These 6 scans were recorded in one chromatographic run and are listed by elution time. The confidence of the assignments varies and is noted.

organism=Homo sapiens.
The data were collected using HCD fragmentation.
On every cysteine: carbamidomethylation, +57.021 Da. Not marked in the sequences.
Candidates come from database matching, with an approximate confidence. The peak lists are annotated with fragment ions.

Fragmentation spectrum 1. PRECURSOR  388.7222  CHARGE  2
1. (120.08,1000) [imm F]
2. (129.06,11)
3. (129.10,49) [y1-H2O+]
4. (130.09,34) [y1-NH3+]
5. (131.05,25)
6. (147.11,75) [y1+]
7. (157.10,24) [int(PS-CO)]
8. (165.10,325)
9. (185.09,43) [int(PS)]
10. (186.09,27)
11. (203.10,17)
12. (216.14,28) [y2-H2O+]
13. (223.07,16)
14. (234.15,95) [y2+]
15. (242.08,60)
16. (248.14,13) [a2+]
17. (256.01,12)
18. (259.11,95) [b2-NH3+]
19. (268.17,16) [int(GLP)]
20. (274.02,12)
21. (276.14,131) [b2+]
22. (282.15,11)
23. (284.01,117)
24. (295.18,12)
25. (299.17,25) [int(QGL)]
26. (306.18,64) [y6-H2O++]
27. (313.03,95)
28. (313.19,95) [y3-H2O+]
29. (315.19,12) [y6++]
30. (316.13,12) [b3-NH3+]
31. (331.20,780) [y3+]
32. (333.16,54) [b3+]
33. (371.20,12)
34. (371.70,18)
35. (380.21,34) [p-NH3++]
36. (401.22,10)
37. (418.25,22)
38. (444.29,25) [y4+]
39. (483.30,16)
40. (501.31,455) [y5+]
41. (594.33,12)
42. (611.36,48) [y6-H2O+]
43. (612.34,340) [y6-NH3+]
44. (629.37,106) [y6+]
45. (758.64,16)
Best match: FQGLPSK (prob. 99%)
Mods: none; Monoisotopic mass: 775.4228 Da; Precursor error: +9.0 ppm; Explained intensity: 81%; Bond coverage: 6 of 6; Taxon: Homo sapiens; Neutral mass: 775.430 Da

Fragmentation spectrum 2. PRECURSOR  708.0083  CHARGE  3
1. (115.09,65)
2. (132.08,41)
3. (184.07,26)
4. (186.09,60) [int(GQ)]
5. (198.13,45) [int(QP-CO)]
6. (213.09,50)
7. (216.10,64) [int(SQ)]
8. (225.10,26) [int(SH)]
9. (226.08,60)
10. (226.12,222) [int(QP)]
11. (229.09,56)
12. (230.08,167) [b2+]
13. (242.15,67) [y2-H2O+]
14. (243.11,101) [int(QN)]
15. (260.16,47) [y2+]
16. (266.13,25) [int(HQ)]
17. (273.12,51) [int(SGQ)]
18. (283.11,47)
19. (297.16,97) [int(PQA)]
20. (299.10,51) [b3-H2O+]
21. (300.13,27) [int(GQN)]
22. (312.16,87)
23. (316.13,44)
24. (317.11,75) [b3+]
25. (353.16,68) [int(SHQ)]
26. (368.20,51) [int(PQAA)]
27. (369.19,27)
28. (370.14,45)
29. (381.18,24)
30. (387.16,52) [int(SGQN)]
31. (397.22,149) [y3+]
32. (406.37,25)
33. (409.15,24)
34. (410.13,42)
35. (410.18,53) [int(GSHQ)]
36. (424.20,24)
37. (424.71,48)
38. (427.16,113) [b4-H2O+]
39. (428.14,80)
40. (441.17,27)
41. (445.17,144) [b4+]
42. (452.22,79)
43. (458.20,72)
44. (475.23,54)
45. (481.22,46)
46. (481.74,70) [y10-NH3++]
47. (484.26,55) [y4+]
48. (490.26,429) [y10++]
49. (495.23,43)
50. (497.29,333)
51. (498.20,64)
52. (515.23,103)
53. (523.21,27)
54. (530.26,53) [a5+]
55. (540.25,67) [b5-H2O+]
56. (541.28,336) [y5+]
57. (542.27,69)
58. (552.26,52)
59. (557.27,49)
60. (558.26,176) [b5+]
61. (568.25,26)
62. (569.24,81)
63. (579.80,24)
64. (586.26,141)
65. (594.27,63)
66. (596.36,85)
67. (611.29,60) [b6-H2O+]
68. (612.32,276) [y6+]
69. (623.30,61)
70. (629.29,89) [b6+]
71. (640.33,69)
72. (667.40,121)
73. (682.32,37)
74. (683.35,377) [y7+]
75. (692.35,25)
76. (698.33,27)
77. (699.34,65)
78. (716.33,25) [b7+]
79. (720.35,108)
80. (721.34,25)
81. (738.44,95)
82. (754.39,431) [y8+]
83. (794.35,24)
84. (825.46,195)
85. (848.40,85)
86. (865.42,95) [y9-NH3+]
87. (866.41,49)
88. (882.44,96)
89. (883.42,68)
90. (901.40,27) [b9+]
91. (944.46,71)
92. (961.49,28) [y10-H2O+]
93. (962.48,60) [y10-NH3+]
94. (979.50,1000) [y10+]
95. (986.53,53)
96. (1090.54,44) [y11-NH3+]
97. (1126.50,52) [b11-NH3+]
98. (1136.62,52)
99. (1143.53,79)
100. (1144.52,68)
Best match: N(deam)NSQIASGQNQPQAAAGSHQL (prob. 65%) or NN(deam)SQIASGQNQPQAAAGSHQL (prob. 30%)
Taxon: Homo sapiens; Neutral mass: 2121.003 Da

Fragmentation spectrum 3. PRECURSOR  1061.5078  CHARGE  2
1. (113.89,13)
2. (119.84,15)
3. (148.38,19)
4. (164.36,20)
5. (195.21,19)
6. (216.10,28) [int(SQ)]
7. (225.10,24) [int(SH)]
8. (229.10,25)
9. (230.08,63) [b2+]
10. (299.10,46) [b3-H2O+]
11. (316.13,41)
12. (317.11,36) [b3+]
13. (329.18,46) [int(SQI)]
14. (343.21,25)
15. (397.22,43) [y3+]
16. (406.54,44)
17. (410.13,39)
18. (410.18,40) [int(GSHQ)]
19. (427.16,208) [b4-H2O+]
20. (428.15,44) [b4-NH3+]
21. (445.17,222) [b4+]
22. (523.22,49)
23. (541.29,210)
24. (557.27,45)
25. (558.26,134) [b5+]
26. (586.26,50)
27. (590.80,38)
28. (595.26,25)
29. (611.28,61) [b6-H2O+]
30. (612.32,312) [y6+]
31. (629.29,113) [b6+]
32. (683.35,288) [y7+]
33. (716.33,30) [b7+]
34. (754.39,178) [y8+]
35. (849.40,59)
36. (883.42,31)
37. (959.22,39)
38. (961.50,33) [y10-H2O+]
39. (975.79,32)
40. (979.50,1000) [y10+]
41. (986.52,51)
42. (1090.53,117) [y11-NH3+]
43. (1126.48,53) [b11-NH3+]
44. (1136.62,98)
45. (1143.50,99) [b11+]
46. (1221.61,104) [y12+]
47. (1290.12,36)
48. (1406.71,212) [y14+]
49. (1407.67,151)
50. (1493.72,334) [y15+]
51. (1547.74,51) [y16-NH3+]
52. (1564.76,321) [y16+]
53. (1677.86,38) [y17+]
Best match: N(deam)NSQIASGQNQPQAAAGSHQL (prob. 75%) or NN(deam)SQIASGQNQPQAAAGSHQL (prob. 20%)
Taxon: Homo sapiens; Neutral mass: 2121.001 Da

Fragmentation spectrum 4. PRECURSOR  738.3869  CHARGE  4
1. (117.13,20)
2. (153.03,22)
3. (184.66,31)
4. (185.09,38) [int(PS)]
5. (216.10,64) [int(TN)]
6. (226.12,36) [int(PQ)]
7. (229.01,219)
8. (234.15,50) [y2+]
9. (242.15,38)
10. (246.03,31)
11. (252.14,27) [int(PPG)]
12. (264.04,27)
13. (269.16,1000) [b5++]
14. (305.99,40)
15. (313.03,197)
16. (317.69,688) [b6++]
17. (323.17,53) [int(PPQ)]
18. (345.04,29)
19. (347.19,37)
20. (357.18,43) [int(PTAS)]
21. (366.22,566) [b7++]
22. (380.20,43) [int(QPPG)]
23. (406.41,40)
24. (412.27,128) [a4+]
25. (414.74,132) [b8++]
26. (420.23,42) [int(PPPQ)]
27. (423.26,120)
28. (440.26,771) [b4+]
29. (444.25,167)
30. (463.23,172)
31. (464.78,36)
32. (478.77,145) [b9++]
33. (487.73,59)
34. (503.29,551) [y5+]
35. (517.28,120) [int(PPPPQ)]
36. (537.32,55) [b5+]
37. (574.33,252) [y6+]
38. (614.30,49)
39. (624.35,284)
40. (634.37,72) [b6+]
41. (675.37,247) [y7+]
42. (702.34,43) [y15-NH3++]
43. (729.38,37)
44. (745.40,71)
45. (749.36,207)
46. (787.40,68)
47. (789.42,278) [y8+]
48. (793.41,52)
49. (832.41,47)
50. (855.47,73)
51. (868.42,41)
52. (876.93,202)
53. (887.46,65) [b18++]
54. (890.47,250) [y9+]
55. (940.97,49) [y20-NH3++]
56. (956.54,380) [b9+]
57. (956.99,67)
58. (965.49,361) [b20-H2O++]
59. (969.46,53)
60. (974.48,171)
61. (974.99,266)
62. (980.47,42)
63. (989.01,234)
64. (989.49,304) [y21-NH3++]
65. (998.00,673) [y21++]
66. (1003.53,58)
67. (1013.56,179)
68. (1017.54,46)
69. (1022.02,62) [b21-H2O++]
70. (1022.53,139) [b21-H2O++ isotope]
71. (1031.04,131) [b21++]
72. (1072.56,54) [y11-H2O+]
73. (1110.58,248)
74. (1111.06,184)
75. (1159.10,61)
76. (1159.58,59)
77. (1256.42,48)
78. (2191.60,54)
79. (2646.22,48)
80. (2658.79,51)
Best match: RPSVPPPPQPPGVHSAGDSSLTNTAPTASK (prob. 90%)
Mods: none; Monoisotopic mass: 2949.4944 Da; Precursor error: +8.1 ppm; Explained intensity: 65%; Bond coverage: 13 of 29; Taxon: Homo sapiens; Neutral mass: 2949.518 Da

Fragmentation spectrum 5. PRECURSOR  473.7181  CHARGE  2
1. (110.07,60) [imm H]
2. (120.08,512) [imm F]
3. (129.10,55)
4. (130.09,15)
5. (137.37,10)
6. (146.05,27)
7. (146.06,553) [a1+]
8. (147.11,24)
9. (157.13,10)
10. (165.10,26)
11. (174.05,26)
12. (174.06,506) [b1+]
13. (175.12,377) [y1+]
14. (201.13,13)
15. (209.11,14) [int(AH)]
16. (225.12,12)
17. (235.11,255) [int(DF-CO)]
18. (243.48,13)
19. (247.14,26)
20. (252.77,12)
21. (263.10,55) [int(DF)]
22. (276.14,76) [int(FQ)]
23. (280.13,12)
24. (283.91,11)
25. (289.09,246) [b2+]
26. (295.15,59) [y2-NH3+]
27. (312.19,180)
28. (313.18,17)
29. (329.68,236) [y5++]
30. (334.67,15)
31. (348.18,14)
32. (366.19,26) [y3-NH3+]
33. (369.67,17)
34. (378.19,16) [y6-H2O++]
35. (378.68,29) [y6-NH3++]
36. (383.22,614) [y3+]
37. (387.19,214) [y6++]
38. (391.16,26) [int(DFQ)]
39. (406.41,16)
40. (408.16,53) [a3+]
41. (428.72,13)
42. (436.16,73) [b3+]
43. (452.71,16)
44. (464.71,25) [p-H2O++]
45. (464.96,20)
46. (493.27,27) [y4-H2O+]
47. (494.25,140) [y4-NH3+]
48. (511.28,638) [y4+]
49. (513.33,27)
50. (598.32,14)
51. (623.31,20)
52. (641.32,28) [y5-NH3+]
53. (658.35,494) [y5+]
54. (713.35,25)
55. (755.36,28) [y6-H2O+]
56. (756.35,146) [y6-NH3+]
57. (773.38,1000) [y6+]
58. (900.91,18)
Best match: (ac)-MDFQAHR (prob. 99%)
Mods: acetylation on the N-terminus; Monoisotopic mass: 945.4127 Da; Precursor error: +9.5 ppm; Explained intensity: 90%; Bond coverage: 5 of 6; Taxon: Homo sapiens; Neutral mass: 945.422 Da

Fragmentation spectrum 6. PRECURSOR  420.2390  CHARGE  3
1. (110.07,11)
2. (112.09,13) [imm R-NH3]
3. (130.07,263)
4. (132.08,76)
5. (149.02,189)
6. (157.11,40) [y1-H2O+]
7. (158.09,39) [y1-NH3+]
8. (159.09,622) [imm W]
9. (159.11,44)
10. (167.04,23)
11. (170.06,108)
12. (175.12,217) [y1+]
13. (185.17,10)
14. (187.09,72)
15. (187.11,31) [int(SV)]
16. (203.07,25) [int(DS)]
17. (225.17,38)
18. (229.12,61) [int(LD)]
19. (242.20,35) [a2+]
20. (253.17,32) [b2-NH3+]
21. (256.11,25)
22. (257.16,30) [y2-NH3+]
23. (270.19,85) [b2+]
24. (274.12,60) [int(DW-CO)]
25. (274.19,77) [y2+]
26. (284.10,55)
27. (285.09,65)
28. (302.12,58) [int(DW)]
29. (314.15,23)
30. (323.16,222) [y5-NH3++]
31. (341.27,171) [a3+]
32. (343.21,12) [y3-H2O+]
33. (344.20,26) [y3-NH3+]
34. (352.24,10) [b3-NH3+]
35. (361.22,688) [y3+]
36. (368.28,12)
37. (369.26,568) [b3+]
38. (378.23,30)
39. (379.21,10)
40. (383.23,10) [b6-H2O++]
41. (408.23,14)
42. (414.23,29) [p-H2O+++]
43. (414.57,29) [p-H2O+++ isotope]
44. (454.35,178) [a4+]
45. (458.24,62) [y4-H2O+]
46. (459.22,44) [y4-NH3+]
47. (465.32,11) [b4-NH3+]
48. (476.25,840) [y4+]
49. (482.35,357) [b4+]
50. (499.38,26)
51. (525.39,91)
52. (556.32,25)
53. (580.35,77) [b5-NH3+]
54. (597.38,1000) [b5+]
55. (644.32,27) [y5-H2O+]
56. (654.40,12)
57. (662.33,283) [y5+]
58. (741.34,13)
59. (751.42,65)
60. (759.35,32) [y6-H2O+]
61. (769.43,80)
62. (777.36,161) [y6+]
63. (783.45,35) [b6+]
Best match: RLVLDWDSVR (prob. 99%)
Mods: none; Monoisotopic mass: 1257.6830 Da; Precursor error: +9.7 ppm; Explained intensity: 82%; Bond coverage: 8 of 9; Taxon: Homo sapiens; Neutral mass: 1257.695 Da